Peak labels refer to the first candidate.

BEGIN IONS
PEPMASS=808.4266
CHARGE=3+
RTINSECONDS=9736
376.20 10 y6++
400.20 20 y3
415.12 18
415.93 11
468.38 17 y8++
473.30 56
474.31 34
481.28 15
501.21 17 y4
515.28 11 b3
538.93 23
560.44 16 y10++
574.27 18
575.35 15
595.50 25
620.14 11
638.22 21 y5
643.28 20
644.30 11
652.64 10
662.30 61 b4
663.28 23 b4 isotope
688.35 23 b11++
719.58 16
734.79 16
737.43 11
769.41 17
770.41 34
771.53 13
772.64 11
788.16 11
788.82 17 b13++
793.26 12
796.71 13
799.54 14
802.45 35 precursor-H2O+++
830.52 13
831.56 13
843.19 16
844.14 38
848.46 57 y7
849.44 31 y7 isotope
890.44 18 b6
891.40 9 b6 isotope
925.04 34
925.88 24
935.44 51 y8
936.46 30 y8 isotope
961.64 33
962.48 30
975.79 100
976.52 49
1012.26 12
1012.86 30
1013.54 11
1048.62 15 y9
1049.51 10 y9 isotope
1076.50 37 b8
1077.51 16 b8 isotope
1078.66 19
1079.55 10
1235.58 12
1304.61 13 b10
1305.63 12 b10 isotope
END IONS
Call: [+229.1629]-GVEFPMADLDALSPIHTPQR
Confidence: high
Elemental formula: C105[13C]4H172N27[15N]O32S | Calculated mass: 2422.2518 Da | Precursor mass error: +2.6 ppm | Explained intensity: 39% | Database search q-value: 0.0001 | Neutral mass: 2422.258 Da

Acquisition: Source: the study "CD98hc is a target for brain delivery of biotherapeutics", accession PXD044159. This one is from Homo sapiens. Proteins were proteolysed with trypsin. Which instrument and fragmentation? Orbitrap Fusion and CID. Fragment masses are of low resolution, good to about 0.5 m/z.